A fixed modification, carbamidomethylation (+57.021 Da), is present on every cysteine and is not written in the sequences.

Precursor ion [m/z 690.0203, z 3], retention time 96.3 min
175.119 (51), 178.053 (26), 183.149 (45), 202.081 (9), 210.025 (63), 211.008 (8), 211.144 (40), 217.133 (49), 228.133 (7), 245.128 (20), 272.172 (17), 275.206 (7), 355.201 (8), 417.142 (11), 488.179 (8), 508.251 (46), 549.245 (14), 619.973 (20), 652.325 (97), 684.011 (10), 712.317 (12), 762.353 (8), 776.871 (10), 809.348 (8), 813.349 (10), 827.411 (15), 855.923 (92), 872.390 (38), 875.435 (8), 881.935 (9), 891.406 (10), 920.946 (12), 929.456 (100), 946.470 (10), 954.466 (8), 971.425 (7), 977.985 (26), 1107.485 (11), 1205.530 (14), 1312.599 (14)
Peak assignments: 175.12 is y(1); 183.15 is a(2); 211.14 is b(2); 217.13 is internal PF-CO; 245.13 is internal PF; 549.25 is y(5); 619.97 is y(17)^3+; 652.33 is y(18)^3+; 684.01 is precursor-H2O^3+; 813.35 is y(7); 827.41 is y(15)^2+; 855.92 is y(16)^2+; 920.95 is y(17)-NH3^2+; 929.46 is y(17)^2+; 971.43 is y(9); 977.99 is y(18)^2+; 1312.60 is y(12)
Candidate: LPFGGKRPPFGTTYGMGER 99%
Error: +1.5 ppm; Share of listed intensity explained: 63%; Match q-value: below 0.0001; Taxon: Leishmania tarentolae; Stretches of unproven order: G5-R7, P8-F10, G11-T12, T13-Y14, G15-E18

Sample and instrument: Species in the dataset: Leishmania tarentolae and Trypanosoma cruzi cruzi. Peptides were produced with trypsin as the protease. Instrument = Q Exactive; fragmentation = HCD.